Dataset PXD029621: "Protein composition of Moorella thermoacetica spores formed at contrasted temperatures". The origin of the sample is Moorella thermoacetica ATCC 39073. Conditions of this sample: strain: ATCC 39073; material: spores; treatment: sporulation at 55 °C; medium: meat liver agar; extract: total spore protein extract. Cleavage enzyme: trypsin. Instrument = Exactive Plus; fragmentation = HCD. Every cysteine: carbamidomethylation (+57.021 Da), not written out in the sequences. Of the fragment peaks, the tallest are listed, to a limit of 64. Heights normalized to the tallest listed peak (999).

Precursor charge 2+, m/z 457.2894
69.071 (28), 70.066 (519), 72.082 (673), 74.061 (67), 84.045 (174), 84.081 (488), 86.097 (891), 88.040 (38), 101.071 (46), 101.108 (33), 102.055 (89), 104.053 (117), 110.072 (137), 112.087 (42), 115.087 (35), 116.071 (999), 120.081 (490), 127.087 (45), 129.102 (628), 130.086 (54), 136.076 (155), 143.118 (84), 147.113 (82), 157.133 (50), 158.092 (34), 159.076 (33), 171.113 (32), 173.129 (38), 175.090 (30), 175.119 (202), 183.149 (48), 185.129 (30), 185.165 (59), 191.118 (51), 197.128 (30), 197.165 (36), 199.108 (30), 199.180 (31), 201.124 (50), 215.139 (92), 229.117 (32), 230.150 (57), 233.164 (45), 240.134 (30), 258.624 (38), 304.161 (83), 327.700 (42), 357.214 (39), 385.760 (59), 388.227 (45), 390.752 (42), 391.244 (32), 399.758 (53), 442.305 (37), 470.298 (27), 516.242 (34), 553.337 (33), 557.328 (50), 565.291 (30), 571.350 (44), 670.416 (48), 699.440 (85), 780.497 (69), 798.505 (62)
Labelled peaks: 116.071: y1 +P; 215.139: y2 +V; 357.214: b3 +KLD; 470.298: b4 +L; 571.350: b5 +T; 699.440: b6 +K; 798.505: b7 +V; 399.758: b7(2+); 197.128: y2-H2O; 553.337: b5-H2O; 780.497: b7-H2O; 390.752: b7-H2O(2+); 391.244: b7-NH3(2+); 101.108: a1; 442.305: a4; 201.124: int. LD-CO; 229.117: int. LD; 230.150: int. TK; 70.066: imm(P); 72.082: imm(V); 74.061: imm(T); 84.081: imm(K-NH3); 86.097: imm(L/I); 88.040: imm(D)
Candidate: KLDLTKVP - 0.99
Modifications: none; Elemental formula: C42H76N10O12; Calculated monoisotopic mass: 912.5644 Da; Precursor error: -0.2 ppm; Backbone bonds with an ion: 5 of 7; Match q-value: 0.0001; Observed mass: 912.564 Da